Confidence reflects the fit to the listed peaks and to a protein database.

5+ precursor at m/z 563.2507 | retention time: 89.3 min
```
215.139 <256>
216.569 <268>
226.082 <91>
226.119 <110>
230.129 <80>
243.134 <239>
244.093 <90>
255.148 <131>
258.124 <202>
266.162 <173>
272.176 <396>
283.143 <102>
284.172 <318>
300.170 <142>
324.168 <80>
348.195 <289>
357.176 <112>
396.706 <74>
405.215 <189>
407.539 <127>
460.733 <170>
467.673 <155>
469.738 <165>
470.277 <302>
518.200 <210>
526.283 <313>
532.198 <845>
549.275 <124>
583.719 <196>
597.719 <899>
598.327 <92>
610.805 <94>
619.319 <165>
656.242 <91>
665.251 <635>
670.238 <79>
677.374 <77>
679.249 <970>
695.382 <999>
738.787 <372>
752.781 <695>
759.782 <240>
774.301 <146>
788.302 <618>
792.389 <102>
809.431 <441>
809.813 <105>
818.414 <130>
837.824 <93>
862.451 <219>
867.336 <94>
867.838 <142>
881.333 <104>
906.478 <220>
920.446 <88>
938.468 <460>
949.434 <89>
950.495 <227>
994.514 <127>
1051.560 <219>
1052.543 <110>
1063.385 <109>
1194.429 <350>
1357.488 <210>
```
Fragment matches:
- y2 +HK, 284.172
- y4 +SV, 470.277
- y5 +Q, 598.327
- y6 +P, 695.382
- y6^2, 348.195
- y7 +N, 809.431
- y7^2, 405.215
- y8 +E, 938.468
- y8^2, 469.738
- y9 +L, 1051.560
- y9^2, 526.283
- y10^2 +W, 619.319
- b10, 1063.385
- b11 +M, 1194.429
- b12 +Y, 1357.488
- y2-H2O, 266.162
- y6-H2O, 677.374
- y7-NH3, 792.389
- y7-NH3^2, 396.706
- y8-H2O, 920.446
- y8-H2O^2, 460.733
- y10-NH3^2, 610.805
- b3-H2O, 226.119
- int SVH, 324.168
- int LEN, 357.176
- int PQSVH, 549.275
Peptide matches:
1. SGVSSSYVEEMYFAWLENPQSVHK with a calcium ion in place of two protons (+37.947 Da) (unlocalised) (confidence 0.40)

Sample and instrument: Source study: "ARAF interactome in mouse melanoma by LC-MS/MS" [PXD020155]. This sample is of Mus musculus origin. Recorded for this sample: strain: NRAS-mutated mouse melanoma cells; material: cultured melanoma cells; medium: HAM F-12 with 10% fetal bovine serum; extract: anti-ARAF immunoprecipitation, on-bead tryptic digest. Protein digestion was performed with trypsin. Instrument = Q Exactive HF-X; fragmentation = HCD.